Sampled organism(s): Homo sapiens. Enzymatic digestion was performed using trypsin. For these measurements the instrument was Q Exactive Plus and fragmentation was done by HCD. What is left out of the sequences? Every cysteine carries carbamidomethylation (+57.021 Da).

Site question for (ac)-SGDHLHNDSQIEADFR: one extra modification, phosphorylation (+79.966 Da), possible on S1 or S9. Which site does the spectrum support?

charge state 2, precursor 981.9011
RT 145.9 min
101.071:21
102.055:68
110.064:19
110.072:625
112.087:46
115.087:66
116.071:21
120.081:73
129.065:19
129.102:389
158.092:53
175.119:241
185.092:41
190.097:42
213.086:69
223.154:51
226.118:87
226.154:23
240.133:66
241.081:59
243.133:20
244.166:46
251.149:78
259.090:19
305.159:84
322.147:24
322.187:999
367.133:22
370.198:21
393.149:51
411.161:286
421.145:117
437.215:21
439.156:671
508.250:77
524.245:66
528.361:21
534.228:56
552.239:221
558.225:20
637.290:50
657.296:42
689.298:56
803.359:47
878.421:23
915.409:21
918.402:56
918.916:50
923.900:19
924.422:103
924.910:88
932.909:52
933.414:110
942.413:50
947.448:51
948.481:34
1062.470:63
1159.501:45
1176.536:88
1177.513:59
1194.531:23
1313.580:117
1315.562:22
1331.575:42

Placement on S9 fits b4 at 439.156, b5 at 552.239 and b6 at 689.298; placement on S1 does not. The modified residue is S9: (ac)-SGDHLHNDS(ph)QIEADFR.

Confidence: firm
Annotation: 322.187 is y2, 439.156 is b4, 110.072 is imm H, 411.161 is a4, 175.119 is y1, 552.239 is b5, 421.145 is b4-H2O, 1313.580 is y11-H3PO4, 933.414 is precursor-H3PO4(2+) iso1, 305.159 is y2-NH3, 251.149 is internal HL, 508.250 is y4, 120.081 is imm F, 102.055 is a1, 524.245 is a5, 534.228 is b5-H2O, 689.298 is b6, 158.092 is y1-NH3, 932.909 is precursor-H3PO4(2+), 223.154 is internal HL-CO, 947.448 is y8-H3PO4, 637.290 is y5, 112.087 is imm R-NH3, 657.296 is y11-H3PO4(2+), 367.133 is internal HND, 101.071 is imm Q, 437.215 is y3, 243.133 is internal IE, 558.225 is b10-H3PO4(2+)